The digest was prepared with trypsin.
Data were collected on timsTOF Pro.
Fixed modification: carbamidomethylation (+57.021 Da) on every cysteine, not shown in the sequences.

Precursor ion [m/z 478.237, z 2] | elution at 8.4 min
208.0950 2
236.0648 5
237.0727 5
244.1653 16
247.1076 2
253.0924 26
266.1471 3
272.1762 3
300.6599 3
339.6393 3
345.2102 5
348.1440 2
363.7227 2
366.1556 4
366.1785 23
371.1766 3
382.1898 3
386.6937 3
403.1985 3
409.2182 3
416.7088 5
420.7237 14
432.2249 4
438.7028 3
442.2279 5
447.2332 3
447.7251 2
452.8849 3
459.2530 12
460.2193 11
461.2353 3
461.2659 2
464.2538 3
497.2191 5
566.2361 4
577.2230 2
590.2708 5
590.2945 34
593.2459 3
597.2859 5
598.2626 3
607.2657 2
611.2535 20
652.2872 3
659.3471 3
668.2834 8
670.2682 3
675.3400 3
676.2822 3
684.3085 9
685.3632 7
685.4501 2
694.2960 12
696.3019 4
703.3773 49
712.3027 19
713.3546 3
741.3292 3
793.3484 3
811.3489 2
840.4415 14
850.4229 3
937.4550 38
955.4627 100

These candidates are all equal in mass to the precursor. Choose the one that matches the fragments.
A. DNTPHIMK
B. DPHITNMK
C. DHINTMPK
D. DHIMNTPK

D, namely DHIMNTPK. The number of matched b and y ions is 2 for A, 2 for B, 8 for C and 12 for D.

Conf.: high, 99%
Fragment matches:
244.17  y2+
345.21  y3+
459.25  y4+
590.29  y5+
703.38  y6+
840.44  y7+
420.72  y7++
253.09  b2+
366.18  b3+
497.22  b4+
611.25  b5+
712.30  b6+
442.23  y4-NH3+
685.36  y6-H2O+
593.25  b5-H2O+
694.30  b6-H2O+
348.14  b6-NH3++
684.31  a6+
955.46  p+
382.19  int. HIM
460.22  int. IMNT